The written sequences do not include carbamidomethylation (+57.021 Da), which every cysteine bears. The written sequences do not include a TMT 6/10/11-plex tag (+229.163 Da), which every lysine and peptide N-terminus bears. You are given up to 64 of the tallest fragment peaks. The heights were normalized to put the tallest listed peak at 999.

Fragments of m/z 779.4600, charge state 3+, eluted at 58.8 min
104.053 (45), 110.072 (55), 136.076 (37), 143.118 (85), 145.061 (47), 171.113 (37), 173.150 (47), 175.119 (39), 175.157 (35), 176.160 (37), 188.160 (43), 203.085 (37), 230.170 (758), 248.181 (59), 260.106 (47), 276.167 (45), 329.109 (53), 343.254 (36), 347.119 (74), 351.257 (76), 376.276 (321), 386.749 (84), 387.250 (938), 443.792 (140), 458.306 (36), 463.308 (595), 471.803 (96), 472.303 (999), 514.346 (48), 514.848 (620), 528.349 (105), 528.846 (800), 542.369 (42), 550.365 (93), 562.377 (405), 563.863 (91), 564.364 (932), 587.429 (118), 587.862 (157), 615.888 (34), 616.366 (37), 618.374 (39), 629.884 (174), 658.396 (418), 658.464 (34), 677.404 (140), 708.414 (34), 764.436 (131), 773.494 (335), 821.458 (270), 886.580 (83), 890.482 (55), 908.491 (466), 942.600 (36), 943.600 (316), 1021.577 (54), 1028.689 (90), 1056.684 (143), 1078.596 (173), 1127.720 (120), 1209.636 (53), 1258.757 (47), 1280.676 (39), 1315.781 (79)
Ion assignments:
104.053: imm(M)
143.118: internal IG-CO
145.061: internal SG
171.113: internal IG
203.085: internal AM
230.170: whole tag
260.106: internal AMG
347.119: internal SGSD
376.276: y1+
387.250: b3++
443.792: b4++
463.308: y2+
472.303: b5++
528.846: b6++
562.377: y3+
564.364: b7++
587.429: b1+
629.884: b8++
658.396: b9++
658.464: b2+
677.404: y4+
764.436: y5+
773.494: b3+
821.458: y6+
886.580: b4+
890.482: y7-H2O+
908.491: y7+
943.600: b5+
1021.577: y8+
1028.689: a6+
1056.684: b6+
1078.596: y9+
1127.720: b7+
1209.636: y10+
1258.757: b8+
1280.676: y11+
1315.781: b9+
Interpretation: KADIGIAMGISGSDVSK
Assignment confidence: 99%
Other possibilities: none
PTMs: only the fixed ones | Share of listed intensity explained: 82% | Bonds covered: 16 of 16 | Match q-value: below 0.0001 | Protein's organism: Mus musculus | Order taken from the database: none

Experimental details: Organism of origin: Mus musculus. Recorded for this sample: material: skeletal muscle. Protein digestion was performed with trypsin. The experiment used Q Exactive HF as its mass spectrometer.